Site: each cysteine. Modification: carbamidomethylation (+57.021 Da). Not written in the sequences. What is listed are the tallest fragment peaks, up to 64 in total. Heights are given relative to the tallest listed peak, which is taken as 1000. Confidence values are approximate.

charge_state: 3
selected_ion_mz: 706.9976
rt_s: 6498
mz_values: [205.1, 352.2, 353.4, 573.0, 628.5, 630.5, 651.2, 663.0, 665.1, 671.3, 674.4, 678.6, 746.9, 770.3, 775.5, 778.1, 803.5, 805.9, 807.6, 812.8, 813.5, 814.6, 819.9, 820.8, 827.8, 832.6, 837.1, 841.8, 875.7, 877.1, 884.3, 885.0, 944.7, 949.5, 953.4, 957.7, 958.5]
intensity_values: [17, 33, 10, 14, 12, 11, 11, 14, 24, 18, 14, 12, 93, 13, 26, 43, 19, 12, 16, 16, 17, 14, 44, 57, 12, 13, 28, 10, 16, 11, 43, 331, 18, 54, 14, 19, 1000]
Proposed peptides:
  DVDEQSRKLQEYFEFW (0.99)
Modified residues: none | Molecular formula: C97H135N23O31 | Theoretical neutral mass: 2117.9694 Da | Precursor error: +0.7 ppm | Species: Schizosaccharomyces pombe | Observed mass: 2117.971 Da
Fragment matches: [(819.9, "b(13)^2"), (884.3, "b(14)^2"), (352.2, "y(2)"), (665.1, "b(11)^2"), (353.4, "y(2) 13C")]

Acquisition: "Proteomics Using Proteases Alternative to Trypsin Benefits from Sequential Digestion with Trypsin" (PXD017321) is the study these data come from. Taxon: Schizosaccharomyces pombe OY26. Experimental condition: strain: oy26; material: whole cell lysate; extract: in-gel digest with AspN. The enzyme used for digestion was Asp-N. Instrument used: LTQ Orbitrap Elite. Fragmentation used: CID. Fragments were measured at unit resolution, so match them within 0.5 m/z.